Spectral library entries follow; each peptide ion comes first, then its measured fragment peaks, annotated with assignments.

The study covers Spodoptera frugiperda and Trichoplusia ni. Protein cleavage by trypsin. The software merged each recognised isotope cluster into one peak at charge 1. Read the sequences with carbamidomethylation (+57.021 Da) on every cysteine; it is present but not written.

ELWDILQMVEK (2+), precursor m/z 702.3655
130.51[9]
132.65[9]
159.09[100] "Imm-W"
178.21[38]
197.13[11]
215.14[46] "a2"
216.01[12]
276.16[12] "y2"
302.11[20] "int. WD"
315.14[13]
397.13[13]
506.27[15] "y4"
618.30[14]
630.20[12]
747.41[45] "y6"
769.14[13]
840.49[14]
860.50[20] "y7"
975.52[71] "y8"
1161.58[41] "y9"
Conf.: 99%

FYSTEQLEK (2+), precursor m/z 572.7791
120.07[2]
120.08[45] "Imm-F"
120.27[2]
125.46[2]
129.10[17] "y1-H2O"
130.09[13] "y1-NH3"
131.12[2]
136.08[39] "Imm-Y"
137.30[2]
144.09[2]
147.11[32] "y1"
147.39[3]
147.40[11]
147.42[5]
147.43[3]
150.31[2]
175.12[3]
177.07[3]
178.24[3]
178.25[2]
185.09[6]
196.14[3]
197.13[3]
203.10[3]
205.07[4]
213.27[2]
215.14[12]
224.10[3]
225.12[6]
242.15[2]
254.11[3]
256.13[4]
258.14[4] "y2-H2O"
260.20[14]
266.11[4]
268.13[3]
276.16[4] "y2"
283.14[61] "a2"
311.14[10] "b2"
317.22[3]
339.13[3]
339.21[5]
353.18[19]
360.20[3]
361.24[6]
389.24[3] "y3"
390.24[4]
409.82[3]
424.72[3]
446.19[10]
462.29[6]
464.22[12]
468.25[3]
514.28[4]
517.30[4] "y4"
540.28[4]
542.25[3]
546.29[4]
554.81[4]
563.35[44]
563.80[5]
564.27[6] "precursor-NH3++"
646.34[6] "y5"
662.41[27]
723.69[3]
724.36[3]
745.40[44]
747.38[17] "y6"
763.46[47]
773.44[12]
826.40[21]
834.42[100] "y7"
860.51[9]
901.48[11]
902.44[3]
904.44[9]
929.53[58]
940.48[3]
997.49[22] "y8"
1044.55[15]
Conf.: 99%